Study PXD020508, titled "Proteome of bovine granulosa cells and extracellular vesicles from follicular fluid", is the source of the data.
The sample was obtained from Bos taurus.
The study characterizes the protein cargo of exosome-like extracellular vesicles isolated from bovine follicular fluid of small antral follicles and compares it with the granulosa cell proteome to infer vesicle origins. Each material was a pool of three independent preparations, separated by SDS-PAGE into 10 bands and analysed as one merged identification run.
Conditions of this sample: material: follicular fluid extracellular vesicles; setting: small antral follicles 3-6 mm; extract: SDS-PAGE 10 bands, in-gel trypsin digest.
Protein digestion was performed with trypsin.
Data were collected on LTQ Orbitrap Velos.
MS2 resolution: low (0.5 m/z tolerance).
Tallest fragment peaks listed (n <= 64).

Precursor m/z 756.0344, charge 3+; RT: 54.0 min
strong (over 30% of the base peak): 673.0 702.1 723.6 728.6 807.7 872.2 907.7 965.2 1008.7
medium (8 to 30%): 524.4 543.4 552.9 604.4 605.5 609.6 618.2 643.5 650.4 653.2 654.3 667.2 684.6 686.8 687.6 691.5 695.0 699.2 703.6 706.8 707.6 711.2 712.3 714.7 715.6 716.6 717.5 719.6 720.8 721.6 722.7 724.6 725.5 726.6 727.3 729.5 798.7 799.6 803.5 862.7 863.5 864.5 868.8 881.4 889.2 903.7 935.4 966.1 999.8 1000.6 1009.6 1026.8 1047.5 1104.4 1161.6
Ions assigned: 543.4 [y5]; 728.6 [y7]; 807.7 [y14 2+]; 872.2 [y15 2+]; 907.7 [y16 2+]; 965.2 [y17 2+]; 1008.7 [y18 2+]; 673.0 [y18 3+]; 524.4 [b5]; 653.2 [b6]; 862.7 [b15 2+]; 798.7 [b14 2+ or y14-H2O 2+]; 729.5 [y7 isotope]
Candidates: {"SYSDAEQLC[Carbamidomethyl]REAKGQLASPR": "99%"}
Formula: C93H152N30O34S
Theoretical neutral mass: 2265.0808 Da
Residues the ladder does not order: S1-Y2, Q7-K13, G14-Q15, L16-R20